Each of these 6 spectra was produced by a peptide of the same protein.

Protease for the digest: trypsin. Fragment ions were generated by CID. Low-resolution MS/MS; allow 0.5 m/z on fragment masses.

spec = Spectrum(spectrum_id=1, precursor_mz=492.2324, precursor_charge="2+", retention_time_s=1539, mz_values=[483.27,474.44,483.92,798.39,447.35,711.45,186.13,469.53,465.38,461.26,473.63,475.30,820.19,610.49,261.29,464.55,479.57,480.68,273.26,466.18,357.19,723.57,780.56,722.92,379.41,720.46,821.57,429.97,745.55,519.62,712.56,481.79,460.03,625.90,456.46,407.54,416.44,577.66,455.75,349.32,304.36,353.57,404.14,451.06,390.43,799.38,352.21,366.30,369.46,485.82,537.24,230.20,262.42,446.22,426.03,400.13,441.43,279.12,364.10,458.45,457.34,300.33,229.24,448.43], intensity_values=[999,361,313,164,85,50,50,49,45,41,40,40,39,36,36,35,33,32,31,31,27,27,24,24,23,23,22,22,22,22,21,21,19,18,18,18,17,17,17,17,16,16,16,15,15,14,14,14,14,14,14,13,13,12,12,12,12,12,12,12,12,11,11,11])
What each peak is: 261.29 = y2; 447.35 = y3; 610.49 = y4; 711.45 = y5; 798.39 = y6; 186.13 = b2; 273.26 = b3; 723.57 = b6; 780.56 = y6-H2O; 357.19 = b4-NH3; 483.27 = precursor-H2O++; 448.43 = y3 iso1; 712.56 = y5 iso1; 799.38 = y6 iso1
Sequence: ANSTYWNK
Est. probability: 0.99
Could also be: none

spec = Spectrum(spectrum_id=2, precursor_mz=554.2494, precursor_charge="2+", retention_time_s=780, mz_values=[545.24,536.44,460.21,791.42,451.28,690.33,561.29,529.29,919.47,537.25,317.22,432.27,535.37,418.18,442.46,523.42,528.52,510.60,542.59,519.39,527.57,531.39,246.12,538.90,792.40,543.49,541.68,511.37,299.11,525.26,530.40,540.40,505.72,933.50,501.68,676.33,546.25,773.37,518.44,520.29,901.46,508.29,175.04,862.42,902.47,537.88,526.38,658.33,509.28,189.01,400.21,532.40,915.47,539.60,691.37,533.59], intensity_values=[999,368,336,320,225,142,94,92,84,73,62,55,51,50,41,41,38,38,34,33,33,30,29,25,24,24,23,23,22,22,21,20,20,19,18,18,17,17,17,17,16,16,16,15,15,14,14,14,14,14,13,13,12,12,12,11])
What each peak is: 246.12 = y2; 432.27 = y4; 561.29 = y5; 690.33 = y6; 791.42 = y7; 919.47 = y8; 460.21 = y8++; 418.18 = b4; 676.33 = b6; 862.42 = b8; 451.28 = y8-H2O++; 299.11 = b3-H2O; 529.29 = b5-H2O; 545.24 = precursor-H2O++; 530.40 = b5-H2O iso1; 691.37 = y6 iso1; 792.40 = y7 iso1
Sequence: STQTEEDAAR
Est. probability: 0.99
Could also be: none

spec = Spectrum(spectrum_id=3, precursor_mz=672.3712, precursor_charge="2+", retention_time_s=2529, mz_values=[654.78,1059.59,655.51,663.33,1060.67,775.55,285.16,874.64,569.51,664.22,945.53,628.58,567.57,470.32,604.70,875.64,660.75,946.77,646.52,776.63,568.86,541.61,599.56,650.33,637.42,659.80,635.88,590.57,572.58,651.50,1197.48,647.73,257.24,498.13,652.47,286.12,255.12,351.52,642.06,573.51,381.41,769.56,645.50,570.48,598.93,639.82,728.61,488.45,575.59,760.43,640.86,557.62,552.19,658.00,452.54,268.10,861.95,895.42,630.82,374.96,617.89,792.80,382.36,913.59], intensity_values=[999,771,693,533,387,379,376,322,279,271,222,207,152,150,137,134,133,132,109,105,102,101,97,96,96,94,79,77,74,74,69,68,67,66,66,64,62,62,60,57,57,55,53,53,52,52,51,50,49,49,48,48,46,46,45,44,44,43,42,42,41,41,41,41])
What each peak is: 488.45 = y4; 575.59 = y5; 775.55 = y7; 874.64 = y8; 945.53 = y9; 1059.59 = y10; 598.93 = y11++; 285.16 = b2; 470.32 = b4; 569.51 = b5; 769.56 = b7; 1197.48 = b11; 381.41 = b3-H2O; 552.19 = b5-NH3; 650.33 = b6-H2O; 257.24 = a2; 663.33 = precursor-H2O++; 570.48 = b5 iso1; 776.63 = y7 iso1; 875.64 = y8 iso1; 1060.67 = y10 iso1
Sequence: FHNAVVTSDLIK
Est. probability: 0.99
Could also be: none

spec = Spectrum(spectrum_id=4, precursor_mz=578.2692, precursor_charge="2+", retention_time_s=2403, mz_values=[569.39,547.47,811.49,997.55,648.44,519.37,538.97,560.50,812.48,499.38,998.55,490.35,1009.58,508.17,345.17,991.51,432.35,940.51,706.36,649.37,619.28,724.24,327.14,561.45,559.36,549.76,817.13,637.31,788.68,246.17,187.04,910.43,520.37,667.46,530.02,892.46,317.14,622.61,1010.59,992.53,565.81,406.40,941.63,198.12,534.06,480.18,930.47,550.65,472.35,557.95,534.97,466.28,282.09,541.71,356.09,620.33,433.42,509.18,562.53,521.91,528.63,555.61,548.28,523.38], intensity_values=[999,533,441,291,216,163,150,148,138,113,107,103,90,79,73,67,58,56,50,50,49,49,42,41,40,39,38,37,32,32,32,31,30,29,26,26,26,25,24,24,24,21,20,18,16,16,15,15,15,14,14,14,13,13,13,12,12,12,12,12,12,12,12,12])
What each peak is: 246.17 = y2; 432.35 = y3; 519.37 = y4; 648.44 = y5; 811.49 = y6; 406.40 = y6++; 940.51 = y7; 997.55 = y8; 499.38 = y8++; 549.76 = y9++; 345.17 = b4; 508.17 = b5; 637.31 = b6; 724.24 = b7; 910.43 = b8; 1009.58 = b9; 327.14 = b4-H2O; 619.28 = b6-H2O; 706.36 = b7-H2O; 892.46 = b8-H2O; 991.51 = b9-H2O; 317.14 = a4; 490.35 = b5-H2O or y8-H2O++; 569.39 = precursor-H2O++; 433.42 = y3 iso1; 509.18 = b5 iso1; 520.37 = y4 iso1; 620.33 = b6-H2O iso1; 649.37 = y5 iso1; 812.48 = y6 iso1; 941.63 = y7 iso1; 998.55 = y8 iso1; 1010.59 = b9 iso1
Sequence: GTGEYESWVK
Est. probability: 0.99
Could also be: none

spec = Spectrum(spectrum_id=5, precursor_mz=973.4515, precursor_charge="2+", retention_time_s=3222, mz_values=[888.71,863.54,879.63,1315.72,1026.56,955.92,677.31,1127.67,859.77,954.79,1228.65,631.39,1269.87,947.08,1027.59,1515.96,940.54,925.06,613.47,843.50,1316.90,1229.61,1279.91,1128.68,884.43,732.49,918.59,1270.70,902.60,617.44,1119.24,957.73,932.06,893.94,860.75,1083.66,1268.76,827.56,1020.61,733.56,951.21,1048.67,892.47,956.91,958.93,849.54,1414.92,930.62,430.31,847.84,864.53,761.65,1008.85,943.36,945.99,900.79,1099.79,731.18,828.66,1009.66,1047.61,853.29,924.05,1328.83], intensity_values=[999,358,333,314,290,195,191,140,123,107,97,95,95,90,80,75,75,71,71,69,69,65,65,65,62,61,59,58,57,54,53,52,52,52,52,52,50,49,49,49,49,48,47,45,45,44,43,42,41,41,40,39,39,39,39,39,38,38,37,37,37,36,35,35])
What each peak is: 677.31 = y6; 863.54 = y7; 1026.56 = y8; 1127.67 = y9; 1228.65 = y10; 1315.72 = y11; 1414.92 = y12; 1515.96 = y13; 888.71 = y15++; 924.05 = y16++; 631.39 = b6; 1083.66 = b10; 1269.87 = b11; 879.63 = y15-H2O++; 613.47 = b6-H2O; 902.60 = b9-H2O; 864.53 = y7 iso1; 1027.59 = y8 iso1; 1128.68 = y9 iso1; 1229.61 = y10 iso1; 1270.70 = b11 iso1; 1316.90 = y11 iso1
Sequence: VAPYTVSTTYWGNDESR
Est. probability: 0.99
Could also be: none

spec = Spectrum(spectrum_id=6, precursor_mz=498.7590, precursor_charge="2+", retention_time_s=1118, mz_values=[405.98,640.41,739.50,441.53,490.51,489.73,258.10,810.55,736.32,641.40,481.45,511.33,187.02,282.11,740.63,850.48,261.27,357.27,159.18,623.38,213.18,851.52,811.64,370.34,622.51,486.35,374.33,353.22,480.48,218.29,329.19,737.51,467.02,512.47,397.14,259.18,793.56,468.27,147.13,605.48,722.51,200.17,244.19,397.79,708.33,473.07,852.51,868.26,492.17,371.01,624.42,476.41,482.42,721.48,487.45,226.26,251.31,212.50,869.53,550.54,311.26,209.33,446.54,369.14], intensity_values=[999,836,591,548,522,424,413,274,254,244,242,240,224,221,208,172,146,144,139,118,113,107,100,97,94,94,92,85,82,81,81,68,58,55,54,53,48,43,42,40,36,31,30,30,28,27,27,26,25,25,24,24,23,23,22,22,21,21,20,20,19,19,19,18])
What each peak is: 147.13 = y1; 261.27 = y2; 374.33 = y3; 511.33 = y4; 640.41 = y5; 739.50 = y6; 370.34 = y6++; 810.55 = y7; 405.98 = y7++; 441.53 = y8++; 187.02 = b2; 258.10 = b3; 357.27 = b4; 486.35 = b5; 623.38 = b6; 736.32 = b7; 850.48 = b8; 244.19 = y2-NH3; 721.48 = y6-H2O; 722.51 = y6-NH3; 793.56 = y7-NH3; 605.48 = b6-H2O; 159.18 = a2; 489.73 = precursor-H2O++; 487.45 = b5 iso1; 512.47 = y4 iso1; 624.42 = b6 iso1; 641.40 = y5 iso1; 737.51 = b7 iso1; 740.63 = y6 iso1; 811.64 = y7 iso1; 851.52 = b8 iso1
Sequence: DAAVEHLNK
Est. probability: 0.99
Could also be: none

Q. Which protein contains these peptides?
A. Oligopeptide transport system substrate-binding protein (SAMN02745229_00303, A0A1M5QH46, Butyrivibrio fibrisolvens).

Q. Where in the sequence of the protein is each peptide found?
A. VAPYTVSTTYWGNDESR (134-150), FHNAVVTSDLIK (151-162), GTGEYESWVK (178-187), ANSTYWNK (410-417), STQTEEDAAR (502-511), DAAVEHLNK (620-628).

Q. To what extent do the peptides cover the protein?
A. 66 of 743 residues; coverage 9%.